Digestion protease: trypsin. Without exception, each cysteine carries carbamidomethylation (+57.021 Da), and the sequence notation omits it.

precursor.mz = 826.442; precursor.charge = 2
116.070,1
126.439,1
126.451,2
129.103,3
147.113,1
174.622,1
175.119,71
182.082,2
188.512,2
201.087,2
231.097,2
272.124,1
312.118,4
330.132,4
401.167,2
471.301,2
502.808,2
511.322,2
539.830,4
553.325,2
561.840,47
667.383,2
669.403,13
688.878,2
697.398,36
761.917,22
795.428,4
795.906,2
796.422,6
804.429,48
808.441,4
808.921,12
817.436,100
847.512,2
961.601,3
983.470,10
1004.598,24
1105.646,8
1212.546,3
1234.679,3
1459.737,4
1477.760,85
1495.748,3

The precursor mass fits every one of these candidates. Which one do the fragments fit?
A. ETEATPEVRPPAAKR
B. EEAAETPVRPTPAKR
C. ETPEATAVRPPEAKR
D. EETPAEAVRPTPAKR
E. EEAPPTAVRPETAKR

Answer: B
The b and y ions that match come to 4 for A, 11 for B, 5 for C, 7 for D and 5 for E.

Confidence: confident, 99%
Fragment annotation: 175.119 y1, 201.087 int EA, 231.097 a2, 272.124 int EAA, 312.118 b3-H2O, 330.132 b3, 401.167 b4, 471.301 y4, 502.808 y9-NH3(2+), 511.322 y9(2+), 553.325 y10-NH3(2+), 561.840 y10(2+), 669.403 y6, 688.878 y13-NH3(2+), 697.398 y13(2+), 761.917 y14(2+), 817.436 precursor-H2O(2+), 983.470 b9, 1004.598 y9-NH3, 1105.646 y10-NH3, 1234.679 y11-NH3, 1459.737 b14-H2O, 1477.760 b14